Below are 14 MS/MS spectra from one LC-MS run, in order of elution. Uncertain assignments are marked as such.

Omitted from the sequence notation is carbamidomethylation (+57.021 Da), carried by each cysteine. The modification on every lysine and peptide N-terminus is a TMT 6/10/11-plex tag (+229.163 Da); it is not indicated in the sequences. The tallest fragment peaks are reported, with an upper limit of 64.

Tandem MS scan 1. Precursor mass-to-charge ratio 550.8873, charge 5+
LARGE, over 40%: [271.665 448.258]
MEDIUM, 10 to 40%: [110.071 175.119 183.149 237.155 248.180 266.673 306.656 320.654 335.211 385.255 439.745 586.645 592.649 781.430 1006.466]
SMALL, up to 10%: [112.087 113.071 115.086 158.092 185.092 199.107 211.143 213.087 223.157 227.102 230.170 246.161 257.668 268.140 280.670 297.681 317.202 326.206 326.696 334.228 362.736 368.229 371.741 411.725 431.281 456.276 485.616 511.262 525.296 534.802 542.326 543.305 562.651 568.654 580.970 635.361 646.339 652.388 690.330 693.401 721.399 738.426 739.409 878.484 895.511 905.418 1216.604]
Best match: SRS(+79.97)PITTNHRPSPDPEQRPLR (95%)
Peaks accounted for: [(110.07, "Imm-H"), (112.09, "Imm-R-NH3"), (158.09, "y1-NH3"), (175.12, "y1"), (183.15, "int(PI-CO)"), (185.09, "int(PS)"), (199.11, "int(PE-CO)"), (211.14, "int(PI)"), (213.09, "int(PD)"), (227.10, "int(PE)"), (230.17, "whole tag"), (237.16, "b2^2"), (271.67, "b3-H3PO4^2"), (317.20, "b1"), (320.65, "b3^2"), (326.70, "y5-NH3^2"), (335.21, "y5^2"), (368.23, "y3-NH3"), (385.26, "y3"), (439.75, "y7-NH3^2"), (448.26, "y7^2"), (456.28, "b2-NH3"), (511.26, "int(PEQR)"), (534.80, "b8-H3PO4^2"), (542.33, "b3-H3PO4"), (646.34, "y11^2"), (652.39, "y5-NH3"), (721.40, "int(PEQRPL)"), (781.43, "y6-NH3"), (878.48, "y7-NH3"), (895.51, "y7")]

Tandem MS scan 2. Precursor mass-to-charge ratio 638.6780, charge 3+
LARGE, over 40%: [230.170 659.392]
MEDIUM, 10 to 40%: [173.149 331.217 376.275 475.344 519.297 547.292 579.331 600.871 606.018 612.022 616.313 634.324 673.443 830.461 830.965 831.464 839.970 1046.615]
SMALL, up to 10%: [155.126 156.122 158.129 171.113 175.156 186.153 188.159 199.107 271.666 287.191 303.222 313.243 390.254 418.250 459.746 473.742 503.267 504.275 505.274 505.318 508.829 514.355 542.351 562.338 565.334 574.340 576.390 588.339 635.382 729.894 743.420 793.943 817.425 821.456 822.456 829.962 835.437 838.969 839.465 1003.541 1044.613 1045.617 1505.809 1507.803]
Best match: TSES(+79.97)PSKPGEK (90%); or TSESPS(+79.97)KPGEK (10%)
Positional isomers that this scan does not fully resolve.
Peaks accounted for under the best match: [(230.17, "whole tag"), (303.22, "a1"), (331.22, "b1"), (376.28, "y1"), (390.25, "a2"), (418.25, "b2"), (505.32, "y2"), (508.83, "y5^2"), (519.30, "a3"), (542.35, "int(PSK)"), (547.29, "b3"), (562.34, "y3"), (579.33, "b7-H3PO4^2"), (600.87, "y7^2"), (606.02, "prec-H3PO4^3"), (616.31, "b4-H3PO4"), (635.38, "y8-H3PO4^2"), (659.39, "y4"), (743.42, "y10-H3PO4^2")]

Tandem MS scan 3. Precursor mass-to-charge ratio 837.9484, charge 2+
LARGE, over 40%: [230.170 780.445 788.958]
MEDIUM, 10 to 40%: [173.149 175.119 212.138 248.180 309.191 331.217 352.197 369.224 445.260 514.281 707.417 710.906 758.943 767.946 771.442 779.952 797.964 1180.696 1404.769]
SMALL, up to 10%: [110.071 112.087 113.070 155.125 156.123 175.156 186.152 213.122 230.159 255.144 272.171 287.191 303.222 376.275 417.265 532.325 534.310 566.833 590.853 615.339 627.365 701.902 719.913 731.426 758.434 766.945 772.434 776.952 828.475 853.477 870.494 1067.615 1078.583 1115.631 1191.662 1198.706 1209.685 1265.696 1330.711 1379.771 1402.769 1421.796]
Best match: TNS(+79.97)LSRPGALPPR (85%); or TNSLS(+79.97)RPGALPPR (10%)
Positional isomers that this scan does not fully resolve.
Peaks accounted for under the best match: [(112.09, "Imm-R-NH3"), (175.12, "y1"), (230.17, "whole tag"), (255.14, "y2-NH3"), (272.17, "y2"), (303.22, "a1"), (331.22, "b1"), (352.20, "y3-NH3"), (369.22, "y3"), (417.27, "a2"), (445.26, "b2"), (514.28, "b3-H3PO4"), (532.33, "y10^2"), (566.83, "y11-H3PO4^2"), (627.37, "b4-H3PO4"), (701.90, "b12-H3PO4^2"), (707.42, "y7"), (788.96, "prec-H3PO4^2"), (870.49, "b6-H3PO4")]

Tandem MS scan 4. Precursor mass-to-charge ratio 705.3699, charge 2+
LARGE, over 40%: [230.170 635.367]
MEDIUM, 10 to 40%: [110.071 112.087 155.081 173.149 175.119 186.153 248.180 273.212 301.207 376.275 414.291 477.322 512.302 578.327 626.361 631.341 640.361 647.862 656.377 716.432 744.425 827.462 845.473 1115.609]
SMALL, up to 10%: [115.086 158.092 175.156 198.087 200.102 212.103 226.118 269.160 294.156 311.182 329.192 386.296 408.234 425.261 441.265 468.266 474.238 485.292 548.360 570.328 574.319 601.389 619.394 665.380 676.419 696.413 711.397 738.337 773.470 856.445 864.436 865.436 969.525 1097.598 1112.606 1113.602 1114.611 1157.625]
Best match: AICGLT(+79.97)PGRR (99%)
Peaks accounted for: [(112.09, "Imm-R-NH3"), (158.09, "y1-NH3"), (175.12, "y1"), (230.17, "whole tag"), (273.21, "a1"), (301.21, "b1"), (311.18, "int(PGR)"), (386.30, "a2"), (414.29, "b2"), (468.27, "y4-NH3"), (485.29, "y4"), (574.32, "b3"), (631.34, "b4"), (656.38, "prec-H3PO4^2"), (716.43, "a5"), (744.43, "b5"), (827.46, "b6-H3PO4")]

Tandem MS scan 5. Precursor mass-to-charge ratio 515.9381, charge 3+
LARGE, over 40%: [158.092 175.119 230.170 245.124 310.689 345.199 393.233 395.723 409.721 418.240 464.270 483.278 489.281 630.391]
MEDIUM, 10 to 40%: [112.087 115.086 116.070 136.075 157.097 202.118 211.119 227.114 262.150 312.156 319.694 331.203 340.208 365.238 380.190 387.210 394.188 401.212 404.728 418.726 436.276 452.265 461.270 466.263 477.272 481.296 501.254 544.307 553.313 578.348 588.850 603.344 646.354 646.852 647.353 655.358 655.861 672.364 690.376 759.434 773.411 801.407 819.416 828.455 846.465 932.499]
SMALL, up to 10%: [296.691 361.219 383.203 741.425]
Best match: YARS(+79.97)EIVGVSR (99%)
Peaks accounted for: [(112.09, "Imm-R-NH3"), (136.08, "Imm-Y"), (157.10, "int(VG)"), (158.09, "y1-NH3"), (175.12, "y1"), (230.17, "whole tag"), (245.12, "y2-NH3"), (262.15, "y2"), (310.69, "b3^2"), (345.20, "b4-H3PO4^2"), (361.22, "y3"), (365.24, "a1"), (393.23, "b1"), (394.19, "b4^2"), (401.21, "y4-NH3"), (409.72, "b5-H3PO4^2"), (418.24, "y4"), (436.28, "a2"), (464.27, "b2"), (466.26, "b6-H3PO4^2"), (483.28, "prec-H3PO4^3"), (544.31, "b8-H3PO4^2"), (603.34, "b3-NH3"), (630.39, "y6"), (741.43, "y7-H2O"), (759.43, "y7"), (828.46, "y8-H3PO4")]

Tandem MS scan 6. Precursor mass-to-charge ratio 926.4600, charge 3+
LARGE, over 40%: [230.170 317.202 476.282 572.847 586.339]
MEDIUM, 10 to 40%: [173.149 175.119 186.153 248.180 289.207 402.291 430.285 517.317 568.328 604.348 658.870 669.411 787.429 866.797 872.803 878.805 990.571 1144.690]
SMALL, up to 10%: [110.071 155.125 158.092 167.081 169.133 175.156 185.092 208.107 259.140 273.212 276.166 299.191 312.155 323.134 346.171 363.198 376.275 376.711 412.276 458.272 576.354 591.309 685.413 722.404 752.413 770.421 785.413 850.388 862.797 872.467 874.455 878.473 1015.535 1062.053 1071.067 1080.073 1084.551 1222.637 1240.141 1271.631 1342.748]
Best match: SISSPS(+79.97)VSSETM(+15.99)DKPVDLSTR (50%); or SISS(+79.97)PSVSSETM(+15.99)DKPVDLSTR (30%); or SISSPSVS(+79.97)SETM(+15.99)DKPVDLSTR (10%)
Positional isomers that this scan does not fully resolve.
Peaks accounted for under the best match: [(158.09, "y1-NH3"), (167.08, "int(SP-H2O)"), (175.12, "y1"), (185.09, "int(SP)"), (230.17, "whole tag"), (259.14, "y2-NH3"), (276.17, "y2"), (289.21, "a1"), (312.16, "int(PVD)"), (317.20, "b1"), (346.17, "y3-NH3"), (363.20, "y3"), (402.29, "a2"), (412.28, "b2-H2O"), (430.29, "b2"), (458.27, "y4-H2O"), (476.28, "y4"), (517.32, "b3"), (572.85, "y8^2"), (576.35, "a4"), (586.34, "b4-H2O"), (591.31, "y5"), (604.35, "b4"), (669.41, "int(DKPV)"), (770.42, "b6-H3PO4"), (787.43, "y7"), (850.39, "b6-H2O"), (1144.69, "y8"), (1342.75, "y10-CH4SO")]

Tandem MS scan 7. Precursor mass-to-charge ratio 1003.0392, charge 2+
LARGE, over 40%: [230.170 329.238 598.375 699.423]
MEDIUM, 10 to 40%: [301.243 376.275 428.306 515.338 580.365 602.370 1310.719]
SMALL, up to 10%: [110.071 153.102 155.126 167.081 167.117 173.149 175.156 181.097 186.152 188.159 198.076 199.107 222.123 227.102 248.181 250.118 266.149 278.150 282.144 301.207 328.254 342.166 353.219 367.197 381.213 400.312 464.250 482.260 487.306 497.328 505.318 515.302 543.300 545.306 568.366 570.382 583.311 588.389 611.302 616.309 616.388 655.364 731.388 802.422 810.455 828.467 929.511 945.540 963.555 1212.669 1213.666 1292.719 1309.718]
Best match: VVST(+79.97)PPSVTEPPEK (99%)
Peaks accounted for: [(199.11, "int(EP-CO)"), (227.10, "int(EP)"), (230.17, "whole tag"), (282.14, "int(PPS)"), (301.24, "a1"), (329.24, "b1"), (376.28, "y1"), (381.21, "int(PPSV)"), (400.31, "a2"), (428.31, "b2"), (482.26, "int(PPSVT)"), (487.31, "y2-H2O"), (497.33, "b3-H2O"), (505.32, "y2"), (515.34, "b3"), (598.38, "b4-H3PO4"), (602.37, "y3"), (611.30, "int(PPSVTE)"), (655.36, "y10^2"), (699.42, "y4"), (810.46, "y5-H2O"), (828.47, "y5"), (929.51, "y6"), (1212.67, "y9"), (1213.67, "y9 13C"), (1309.72, "y10")]

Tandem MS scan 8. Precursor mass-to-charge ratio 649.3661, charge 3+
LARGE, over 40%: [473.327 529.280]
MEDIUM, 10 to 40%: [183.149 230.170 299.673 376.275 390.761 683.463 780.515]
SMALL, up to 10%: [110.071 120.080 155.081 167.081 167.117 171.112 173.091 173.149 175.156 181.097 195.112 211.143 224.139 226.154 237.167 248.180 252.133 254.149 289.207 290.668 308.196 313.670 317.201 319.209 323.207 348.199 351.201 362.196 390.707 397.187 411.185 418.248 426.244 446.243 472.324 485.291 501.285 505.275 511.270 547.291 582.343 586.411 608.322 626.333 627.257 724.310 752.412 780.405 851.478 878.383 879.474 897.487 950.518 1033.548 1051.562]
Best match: ES(+79.97)WHGKPLPK (90%)
Peaks accounted for: [(110.07, "Imm-H"), (230.17, "whole tag"), (237.17, "y2^2"), (308.20, "int(PLP)"), (376.28, "y1"), (473.33, "y2"), (586.41, "y3"), (683.46, "y4")]

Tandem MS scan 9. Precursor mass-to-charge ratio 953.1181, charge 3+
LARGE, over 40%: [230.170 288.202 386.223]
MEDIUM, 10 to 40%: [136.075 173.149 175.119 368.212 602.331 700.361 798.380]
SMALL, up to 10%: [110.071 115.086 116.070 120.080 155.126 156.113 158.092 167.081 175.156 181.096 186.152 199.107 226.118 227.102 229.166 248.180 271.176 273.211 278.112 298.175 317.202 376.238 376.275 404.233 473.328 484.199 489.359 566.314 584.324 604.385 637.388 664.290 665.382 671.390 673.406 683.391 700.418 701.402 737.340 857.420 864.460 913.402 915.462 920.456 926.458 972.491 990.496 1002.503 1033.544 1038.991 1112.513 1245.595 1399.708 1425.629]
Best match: SSPTVYNS(+79.97)PTDKEDYMTDLR (85%); or SSPTVYNSPT(+79.97)DKEDYMTDLR (10%)
Positional isomers that this scan does not fully resolve.
Peaks accounted for under the best match: [(136.08, "Imm-Y"), (158.09, "y1-NH3"), (175.12, "y1"), (181.10, "int(PT-H2O)"), (199.11, "int(PT)"), (230.17, "whole tag"), (271.18, "y2-NH3"), (278.11, "int(YN)"), (288.20, "y2"), (298.18, "int(PTV)"), (317.20, "b1"), (376.24, "a2"), (386.22, "b2-H2O"), (404.23, "b2"), (584.32, "b4-H2O"), (602.33, "b4"), (671.39, "int(PTDK)"), (673.41, "a5"), (683.39, "b5-H2O"), (700.36, "y9^2"), (701.40, "b5"), (798.38, "y6"), (864.46, "b6"), (913.40, "y7"), (915.46, "int(PTDKED)"), (920.46, "prec-H3PO4^3"), (1399.71, "y9")]

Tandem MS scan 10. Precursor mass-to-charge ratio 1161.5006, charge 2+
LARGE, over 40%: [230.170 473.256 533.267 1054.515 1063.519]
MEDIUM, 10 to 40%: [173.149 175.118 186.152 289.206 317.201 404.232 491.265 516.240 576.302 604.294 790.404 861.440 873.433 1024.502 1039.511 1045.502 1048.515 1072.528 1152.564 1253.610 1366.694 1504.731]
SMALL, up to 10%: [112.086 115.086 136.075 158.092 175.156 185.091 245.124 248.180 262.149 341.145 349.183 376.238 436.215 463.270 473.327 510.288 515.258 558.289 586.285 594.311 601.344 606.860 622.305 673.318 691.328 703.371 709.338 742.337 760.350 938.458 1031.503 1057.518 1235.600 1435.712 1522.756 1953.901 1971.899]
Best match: SSSMS(+79.97)S(+79.97)LTGAYASGIPSSSR (95%)
Peaks accounted for: [(112.09, "Imm-R-NH3"), (136.08, "Imm-Y"), (158.09, "y1-NH3"), (175.12, "y1"), (185.09, "int(PS)"), (230.17, "whole tag"), (245.12, "y2-NH3"), (262.15, "y2"), (289.21, "a1"), (317.20, "b1"), (349.18, "y3"), (376.24, "a2"), (404.23, "b2"), (436.22, "y4"), (463.27, "a3"), (473.26, "b3-H2O"), (491.27, "b3"), (515.26, "y5-H2O"), (516.24, "y5-NH3"), (533.27, "y5"), (594.31, "a4"), (604.29, "b4-H2O"), (622.31, "b4"), (691.33, "b5-H3PO4"), (703.37, "y7"), (790.40, "y8"), (861.44, "y9"), (1024.50, "y10"), (1152.56, "y12"), (1235.60, "y13-H2O"), (1253.61, "y13"), (1366.69, "y14"), (1435.71, "y15-H3PO4")]

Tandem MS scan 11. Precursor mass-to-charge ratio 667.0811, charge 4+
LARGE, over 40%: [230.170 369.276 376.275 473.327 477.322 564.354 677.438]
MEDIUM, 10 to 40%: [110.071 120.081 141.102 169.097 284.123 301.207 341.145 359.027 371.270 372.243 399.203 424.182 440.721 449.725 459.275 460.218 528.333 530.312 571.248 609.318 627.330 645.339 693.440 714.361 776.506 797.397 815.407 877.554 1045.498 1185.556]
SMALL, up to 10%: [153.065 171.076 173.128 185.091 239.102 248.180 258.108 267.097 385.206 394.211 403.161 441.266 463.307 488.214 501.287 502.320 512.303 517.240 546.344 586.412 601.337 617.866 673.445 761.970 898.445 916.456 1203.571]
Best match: AASADS(+79.97)TTEGTPADGFTVLSTK (70%); or AASADSTTEGT(+79.97)PADGFTVLSTK (10%); or AASADST(+79.97)TEGTPADGFTVLSTK (10%); or AASADSTT(+79.97)EGTPADGFTVLSTK (5%)
Positional isomers that this scan does not fully resolve.
Peaks accounted for under the best match: [(120.08, "Imm-F"), (141.10, "int(PA-CO)"), (169.10, "int(PA)"), (230.17, "whole tag"), (284.12, "int(PAD)"), (301.21, "b1"), (341.15, "int(PADG)"), (372.24, "b2"), (376.28, "y1"), (441.27, "b3-H2O"), (459.28, "b3"), (477.32, "y2"), (488.21, "int(PADGF)"), (502.32, "a4"), (512.30, "b4-H2O"), (530.31, "b4"), (546.34, "y3-H2O"), (564.35, "y3"), (627.33, "b5-H2O"), (645.34, "b5"), (677.44, "y4"), (714.36, "b6-H3PO4"), (776.51, "y5"), (815.41, "b7-H3PO4"), (877.55, "y6"), (916.46, "b8-H3PO4"), (1045.50, "b9-H3PO4"), (1203.57, "b11-H3PO4")]

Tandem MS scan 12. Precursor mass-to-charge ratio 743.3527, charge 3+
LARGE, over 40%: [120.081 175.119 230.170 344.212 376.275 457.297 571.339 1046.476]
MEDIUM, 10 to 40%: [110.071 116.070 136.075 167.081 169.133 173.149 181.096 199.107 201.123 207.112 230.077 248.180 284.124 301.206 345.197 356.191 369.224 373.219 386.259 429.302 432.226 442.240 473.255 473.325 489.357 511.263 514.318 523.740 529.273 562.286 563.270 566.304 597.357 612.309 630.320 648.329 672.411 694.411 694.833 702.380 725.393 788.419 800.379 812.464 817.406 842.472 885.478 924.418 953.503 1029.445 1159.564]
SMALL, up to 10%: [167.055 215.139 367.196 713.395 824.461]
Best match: NINMDNDLEVLTSS(+79.97)PTR (95%)
Peaks accounted for: [(175.12, "y1"), (181.10, "int(PT-H2O)"), (199.11, "int(PT)"), (215.14, "int(LT)"), (230.08, "int(DN)"), (230.17, "whole tag"), (344.21, "b1"), (356.19, "y3-NH3"), (373.22, "y3"), (429.30, "a2"), (442.24, "y4-H3PO4"), (457.30, "b2"), (529.27, "y5-H3PO4"), (571.34, "b3"), (630.32, "y6-H3PO4"), (702.38, "b4"), (800.38, "b5-NH3"), (817.41, "b5"), (842.47, "y8-H3PO4"), (1029.45, "b7-NH3"), (1046.48, "b7"), (1159.56, "b8")]

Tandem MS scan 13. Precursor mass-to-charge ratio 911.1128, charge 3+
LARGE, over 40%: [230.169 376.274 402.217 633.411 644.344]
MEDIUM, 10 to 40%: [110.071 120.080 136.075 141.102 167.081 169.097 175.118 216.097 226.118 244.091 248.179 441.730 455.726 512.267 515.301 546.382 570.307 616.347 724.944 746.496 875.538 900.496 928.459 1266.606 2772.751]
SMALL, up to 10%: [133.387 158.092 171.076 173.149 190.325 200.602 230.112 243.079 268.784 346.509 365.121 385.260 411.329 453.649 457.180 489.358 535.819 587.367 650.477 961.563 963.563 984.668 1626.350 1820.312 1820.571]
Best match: GDLETS(+79.97)NLQDMQSQEISGLK (60%); or GDLET(+79.97)SNLQDMQSQEISGLK (35%)
Positional isomers that this scan does not fully resolve.
Peaks accounted for under the best match: [(230.17, "whole tag"), (376.27, "y1"), (402.22, "b2"), (489.36, "y2"), (515.30, "b3"), (546.38, "y3"), (616.35, "a4"), (633.41, "y4"), (644.34, "b4"), (746.50, "y5"), (875.54, "y6"), (928.46, "b7-H3PO4")]

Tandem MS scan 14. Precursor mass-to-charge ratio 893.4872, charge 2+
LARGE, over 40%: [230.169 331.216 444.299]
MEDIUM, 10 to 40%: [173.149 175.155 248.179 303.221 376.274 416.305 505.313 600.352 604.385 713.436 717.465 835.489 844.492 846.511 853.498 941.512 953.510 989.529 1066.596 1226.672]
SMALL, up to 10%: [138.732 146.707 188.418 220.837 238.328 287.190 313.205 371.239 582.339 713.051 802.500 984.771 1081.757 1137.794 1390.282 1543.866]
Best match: TISS(+79.97)LEEIVEK (70%); or TIS(+79.97)SLEEIVEK (30%)
Positional isomers that this scan does not fully resolve.
Peaks accounted for under the best match: [(230.17, "whole tag"), (303.22, "a1"), (331.22, "b1"), (376.27, "y1"), (416.31, "a2"), (444.30, "b2"), (505.31, "y2"), (600.35, "b4-H3PO4"), (604.39, "y3"), (713.44, "b5-H3PO4"), (717.47, "y4"), (844.49, "prec-H3PO4^2"), (846.51, "y5")]

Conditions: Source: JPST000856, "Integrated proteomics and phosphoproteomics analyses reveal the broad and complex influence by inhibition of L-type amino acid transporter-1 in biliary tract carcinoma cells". The sample was obtained from Homo sapiens. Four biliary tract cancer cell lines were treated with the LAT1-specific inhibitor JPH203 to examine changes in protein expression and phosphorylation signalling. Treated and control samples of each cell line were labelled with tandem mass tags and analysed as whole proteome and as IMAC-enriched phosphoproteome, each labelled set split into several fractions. Recorded for this sample: strain: HuCCT1; material: biliary tract cancer cells; extract: IMAC phosphopeptide enrichment. Digestion enzyme: trypsin. The measurements were made on Q Exactive.